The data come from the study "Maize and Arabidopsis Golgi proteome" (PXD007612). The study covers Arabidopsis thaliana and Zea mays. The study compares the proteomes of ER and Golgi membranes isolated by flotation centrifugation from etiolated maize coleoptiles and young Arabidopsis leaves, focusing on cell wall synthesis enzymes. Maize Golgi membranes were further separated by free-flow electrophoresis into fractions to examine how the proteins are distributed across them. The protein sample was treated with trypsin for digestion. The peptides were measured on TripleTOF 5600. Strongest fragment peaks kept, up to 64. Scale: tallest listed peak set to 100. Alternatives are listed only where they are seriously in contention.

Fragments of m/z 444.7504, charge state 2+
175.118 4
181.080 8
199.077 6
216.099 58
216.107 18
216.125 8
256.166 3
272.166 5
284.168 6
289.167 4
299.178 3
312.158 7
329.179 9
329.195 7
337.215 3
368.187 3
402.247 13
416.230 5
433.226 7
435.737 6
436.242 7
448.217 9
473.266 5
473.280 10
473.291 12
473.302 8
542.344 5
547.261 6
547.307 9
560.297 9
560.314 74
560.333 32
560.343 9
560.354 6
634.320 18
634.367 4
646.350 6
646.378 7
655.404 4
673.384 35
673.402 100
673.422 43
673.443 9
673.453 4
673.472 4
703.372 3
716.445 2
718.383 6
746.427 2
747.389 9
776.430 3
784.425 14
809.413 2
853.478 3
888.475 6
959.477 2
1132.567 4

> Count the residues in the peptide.
Residue count: 8.

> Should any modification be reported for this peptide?
None to report.

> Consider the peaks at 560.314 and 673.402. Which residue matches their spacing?
The gap comes to 113.088. The residue that fits is leucine or isoleucine (L/I), residue mass 113.084.

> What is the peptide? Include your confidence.
1) SQLSAINR (very strong)

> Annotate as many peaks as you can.
| m/z | ion |
|---|---|
| 673.402 | y6 |
| 560.314 | y5 |
| 216.099 | b2 |
| 784.425 | y7-NH3 |
| 402.247 | y3 |
| 473.280 | y4 |
| 329.179 | b3 |
| 436.242 | p-NH3^2 |
| 312.158 | b3-NH3 |
| 199.077 | b2-NH3 |
| 435.737 | p-H2O^2 |
| 272.166 | int(LSA) |
| 416.230 | b4 |
| 175.118 | y1 |
| 289.167 | y2 |
| 655.404 | y6-H2O |
| 337.215 | y6^2 |
| 299.178 | int(AIN) |

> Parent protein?
V-type proton ATPase subunit C (LOC100273246, B4FSJ1, Zea mays), residues 151 to 158 (not unique: other genes encoding it, 2).